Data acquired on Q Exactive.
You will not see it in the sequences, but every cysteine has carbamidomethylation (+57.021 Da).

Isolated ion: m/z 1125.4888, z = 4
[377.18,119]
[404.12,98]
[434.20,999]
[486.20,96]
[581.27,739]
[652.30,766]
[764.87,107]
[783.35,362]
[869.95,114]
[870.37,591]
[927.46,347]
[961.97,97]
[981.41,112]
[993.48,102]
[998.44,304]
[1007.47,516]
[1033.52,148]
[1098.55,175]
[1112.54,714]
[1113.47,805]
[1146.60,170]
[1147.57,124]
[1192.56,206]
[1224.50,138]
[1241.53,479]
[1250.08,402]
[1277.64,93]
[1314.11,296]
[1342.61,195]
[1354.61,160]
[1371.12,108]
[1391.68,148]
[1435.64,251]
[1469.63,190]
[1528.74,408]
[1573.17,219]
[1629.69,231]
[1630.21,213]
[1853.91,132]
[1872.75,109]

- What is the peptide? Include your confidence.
  AREGVMEFLLMNHPLDCPICDQGGECDLQDQSMAFGSDR (confidence 99%)

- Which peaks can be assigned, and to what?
  377.18 y3+, 434.20 y4+, 581.27 y5+, 652.30 y6+, 783.35 y7+, 870.37 y8+, 998.44 y9+, 1113.47 y10+, 1241.53 y11+, 1354.61 y12+, 1469.63 y13+, 1629.69 y14+, 1872.75 y17+, 1033.52 b9+, 1146.60 b10+, 1277.64 b11+, 1391.68 b12+, 1528.74 b13+, 764.87 b13++, 869.95 b15++, 1853.91 b16+, 927.46 b16++, 1007.47 b17++, 1112.54 b19++, 1192.56 b20++, 1250.08 b21++, 1314.11 b22++, 1342.61 b23++, 1371.12 b24++, 1435.64 b25++, 1573.17 b27++, 981.41 y9-NH3+, 1224.50 y11-NH3+, 404.12 internal CDQ, 486.20 internal PLDC

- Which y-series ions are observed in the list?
  y3, y4, y5, y6, y7, y8, y9, y10, y11, y12, y13, y14 and y17.

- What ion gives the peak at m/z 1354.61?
  The annotation at m/z 1354.61 is y12+, which stands for the last 12 residues (LQDQSMAFGSDR), charge 1+.

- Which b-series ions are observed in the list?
  b9, b10, b11, b12, b13, b15, b16, b17, b19, b20, b21, b22, b23, b24, b25 and b27.